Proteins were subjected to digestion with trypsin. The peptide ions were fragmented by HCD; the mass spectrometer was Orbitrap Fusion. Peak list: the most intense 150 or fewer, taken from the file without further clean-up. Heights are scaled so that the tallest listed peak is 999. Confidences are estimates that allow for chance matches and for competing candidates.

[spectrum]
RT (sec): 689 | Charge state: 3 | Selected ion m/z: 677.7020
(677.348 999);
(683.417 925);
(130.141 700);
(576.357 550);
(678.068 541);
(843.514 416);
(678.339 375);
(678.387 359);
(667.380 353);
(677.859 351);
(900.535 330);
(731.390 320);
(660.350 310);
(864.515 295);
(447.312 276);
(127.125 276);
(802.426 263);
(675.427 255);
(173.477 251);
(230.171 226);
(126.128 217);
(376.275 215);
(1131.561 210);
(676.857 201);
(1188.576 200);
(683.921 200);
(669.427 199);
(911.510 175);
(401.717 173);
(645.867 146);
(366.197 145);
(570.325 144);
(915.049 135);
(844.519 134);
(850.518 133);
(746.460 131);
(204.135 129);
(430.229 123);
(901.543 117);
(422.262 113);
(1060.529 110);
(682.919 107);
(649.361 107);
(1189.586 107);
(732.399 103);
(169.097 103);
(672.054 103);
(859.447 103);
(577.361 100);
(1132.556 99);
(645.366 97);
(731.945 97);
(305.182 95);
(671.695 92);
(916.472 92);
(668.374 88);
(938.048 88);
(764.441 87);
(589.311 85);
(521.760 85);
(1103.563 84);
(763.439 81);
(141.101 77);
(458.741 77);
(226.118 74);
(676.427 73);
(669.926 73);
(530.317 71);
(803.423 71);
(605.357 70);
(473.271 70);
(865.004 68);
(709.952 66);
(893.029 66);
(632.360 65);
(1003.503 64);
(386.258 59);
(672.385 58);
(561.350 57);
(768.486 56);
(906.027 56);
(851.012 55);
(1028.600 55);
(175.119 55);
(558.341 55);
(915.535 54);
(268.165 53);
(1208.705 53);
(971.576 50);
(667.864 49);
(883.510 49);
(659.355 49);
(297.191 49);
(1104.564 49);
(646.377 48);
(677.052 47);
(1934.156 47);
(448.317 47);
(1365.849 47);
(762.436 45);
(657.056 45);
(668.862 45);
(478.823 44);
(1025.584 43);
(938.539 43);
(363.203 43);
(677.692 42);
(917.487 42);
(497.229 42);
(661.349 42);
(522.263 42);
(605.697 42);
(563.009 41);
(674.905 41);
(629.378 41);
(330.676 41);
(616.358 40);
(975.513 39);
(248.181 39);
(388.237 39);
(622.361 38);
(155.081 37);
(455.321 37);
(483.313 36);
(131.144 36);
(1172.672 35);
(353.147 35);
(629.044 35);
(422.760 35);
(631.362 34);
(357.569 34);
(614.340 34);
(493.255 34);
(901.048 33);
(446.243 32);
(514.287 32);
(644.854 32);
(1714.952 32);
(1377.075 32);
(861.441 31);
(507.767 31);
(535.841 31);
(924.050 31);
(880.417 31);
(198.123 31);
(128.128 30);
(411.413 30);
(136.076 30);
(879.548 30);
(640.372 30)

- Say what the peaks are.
  - 376.28: y1+ +K[TMT6plex]
- 447.31: y2+ +A
- 576.36: y3+ +E
- 675.43: y4+ +V
- 746.46: y5+ +A
- 843.51: y6+ +P
- 422.26: y6++
- 900.54: y7+ +G
- 971.58: y8+ +A
- 1028.60: y9+ +G
- 388.24: b2+ +[TMT6plex]-SA
- 589.31: b5+ +SGG
- 660.35: b6+ +A
- 731.39: b7+ +A
- 802.43: b8+ +A
- 859.45: b9+ +G
- 916.47: b10+ +G
- 1003.50: b11+ +S
- 1060.53: b12+ +G
- 1131.56: b13+ +A
- 1188.58: b14+ +G
- 558.34: y3-H2O+
- 883.51: y7-NH3+
- 514.29: b4-H2O+
- 632.36: a6+
- 975.51: a11+
- 1103.56: a13+
- 671.70: p-H2O+++
- 226.12: AGP internal
- 268.17: PAV internal
- 230.17: tag ion
- 126.13: reporter ion
- 127.13: reporter ion
- 128.13: reporter ion
- 130.14: reporter ion
- 131.14: reporter ion
- 422.76: y6++ iso1
- 448.32: y2+ iso1
- 577.36: y3+ iso1
- 661.35: b6+ iso1
- 676.43: y4+ iso1
- 732.40: b7+ iso1
- 803.42: b8+ iso1
- 844.52: y6+ iso1
- 901.54: y7+ iso1
- 1104.56: a13+ iso1
- 1132.56: b13+ iso1
- 1189.59: b14+ iso1

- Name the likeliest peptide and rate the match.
  [TMT6plex]-SASGGAAAGGSGAGPAVEAK[TMT6plex]
Confidence: near certain

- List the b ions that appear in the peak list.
  b2, b5, b6, b7, b8, b9, b10, b11, b12, b13 and b14.

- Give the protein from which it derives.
  tRNA (adenine(58)-N(1))-methyltransferase non-catalytic subunit TRM6 (CHLRE_12g543100v5, A0A2K3D6S5), residues 504 to 523.

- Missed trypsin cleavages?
  No missed sites.